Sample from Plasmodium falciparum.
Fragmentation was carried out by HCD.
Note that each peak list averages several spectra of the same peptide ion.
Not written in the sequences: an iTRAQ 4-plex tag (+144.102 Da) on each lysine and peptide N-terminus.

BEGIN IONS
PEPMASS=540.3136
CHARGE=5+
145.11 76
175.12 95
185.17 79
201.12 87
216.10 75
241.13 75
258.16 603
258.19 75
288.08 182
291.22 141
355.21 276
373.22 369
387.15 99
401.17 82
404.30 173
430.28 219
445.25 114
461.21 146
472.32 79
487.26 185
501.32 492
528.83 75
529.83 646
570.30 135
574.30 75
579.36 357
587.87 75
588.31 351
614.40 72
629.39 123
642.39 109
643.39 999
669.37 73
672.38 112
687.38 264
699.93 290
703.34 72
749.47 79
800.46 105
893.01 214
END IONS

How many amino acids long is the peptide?
It contains 23 residues.

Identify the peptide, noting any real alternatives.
{"LTAAIGKDVQIVGDDLLVTNPTR": "99%"}

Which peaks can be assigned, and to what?
145.11,tag ion
175.12,y1
201.12,VT internal
216.10,TN internal
258.16,y2-H2O
258.19,b1
288.08,GDD internal
355.21,y3-H2O
373.22,y3
387.15,VGDD internal
401.17,GDDL internal
430.28,b3
445.25,GKD internal
472.32,b7++
487.26,y4
501.32,b4
529.83,b8++
570.30,y5-H2O
579.36,b9++
588.31,y5
614.40,b5
643.39,b10++
669.37,y6-H2O
687.38,y6
699.93,b11++
749.47,b12++
800.46,y7
893.01,b15++

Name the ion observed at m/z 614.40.
m/z 614.40: b5, the first 5 residues (LTAAI), charge 1+.

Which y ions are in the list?
y1, y3, y4, y5, y6 and y7.

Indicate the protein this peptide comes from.
Enolase (ENO, Q8IJN7), residues 318 to 340.

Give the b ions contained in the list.
b1, b3, b4, b5, b7, b8, b9, b10, b11, b12 and b15.